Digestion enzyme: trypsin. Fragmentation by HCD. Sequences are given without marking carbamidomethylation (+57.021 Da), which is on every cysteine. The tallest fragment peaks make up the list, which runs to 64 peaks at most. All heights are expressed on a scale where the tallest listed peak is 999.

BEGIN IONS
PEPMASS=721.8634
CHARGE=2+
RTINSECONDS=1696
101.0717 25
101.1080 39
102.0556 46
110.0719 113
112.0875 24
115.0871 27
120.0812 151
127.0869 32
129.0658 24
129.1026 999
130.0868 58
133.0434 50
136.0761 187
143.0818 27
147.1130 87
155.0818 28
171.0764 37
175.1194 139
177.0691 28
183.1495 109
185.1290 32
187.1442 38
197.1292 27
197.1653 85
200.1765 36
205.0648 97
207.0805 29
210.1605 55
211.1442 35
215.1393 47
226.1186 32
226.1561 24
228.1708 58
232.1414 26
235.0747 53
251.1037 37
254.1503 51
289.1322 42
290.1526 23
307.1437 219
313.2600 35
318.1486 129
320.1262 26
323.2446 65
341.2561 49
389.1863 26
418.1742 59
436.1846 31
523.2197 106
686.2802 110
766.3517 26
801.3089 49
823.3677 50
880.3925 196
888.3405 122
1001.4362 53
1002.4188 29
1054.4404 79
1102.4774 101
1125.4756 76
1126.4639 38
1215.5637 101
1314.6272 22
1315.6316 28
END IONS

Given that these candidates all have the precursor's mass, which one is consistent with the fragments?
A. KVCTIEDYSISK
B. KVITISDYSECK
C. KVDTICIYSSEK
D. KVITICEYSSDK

B

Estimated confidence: 0.99
Fragment matches:
mz,ion
147.11,y1 +K
307.14,y2 +C
436.18,y3 +E
523.22,y4 +S
686.28,y5 +Y
801.31,y6 +D
888.34,y7 +S
1001.44,y8 +I
1102.48,y9 +T
1215.56,y10 +I
1314.63,y11 +V
228.17,b2 +KV
341.26,b3 +I
129.10,y1-H2O
130.09,y1-NH3
289.13,y2-H2O
418.17,y3-H2O
210.16,b2-H2O
211.14,b2-NH3
323.24,b3-H2O
101.11,a1
200.18,a2
313.26,a3
102.06,immonium E
133.04,immonium C(cam)
136.08,immonium Y
1315.63,y11 iso1